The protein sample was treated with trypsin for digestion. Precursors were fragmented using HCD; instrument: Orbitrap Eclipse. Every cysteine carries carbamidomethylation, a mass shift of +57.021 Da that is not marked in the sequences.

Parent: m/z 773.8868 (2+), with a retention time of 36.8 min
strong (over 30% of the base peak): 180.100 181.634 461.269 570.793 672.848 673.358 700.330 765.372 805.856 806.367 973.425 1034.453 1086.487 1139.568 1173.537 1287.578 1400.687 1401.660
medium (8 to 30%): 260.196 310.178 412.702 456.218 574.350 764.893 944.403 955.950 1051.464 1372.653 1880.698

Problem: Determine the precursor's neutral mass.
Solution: First m/z − 1.00728, then × 2: 1545.759 Da.

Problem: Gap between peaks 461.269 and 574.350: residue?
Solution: With a residue mass of 113.084, leucine or isoleucine (L/I) matches the gap of 113.081.

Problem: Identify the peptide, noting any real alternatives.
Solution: SDEELRQDISNLK (prob. 0.99)

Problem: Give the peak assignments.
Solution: 1287.578: b11, 973.425: b8, 461.269: y4, 1086.487: b9, 765.372: precursor-NH3 2+, 1400.687: b12, 672.848: y11 2+, 1173.537: b10, 764.893: precursor-H2O 2+, 260.196: y2, 574.350: y5

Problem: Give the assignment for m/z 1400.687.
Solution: Identity of m/z 1400.687: b12 - the first 12 residues (SDEELRQDISNL), charge 1+.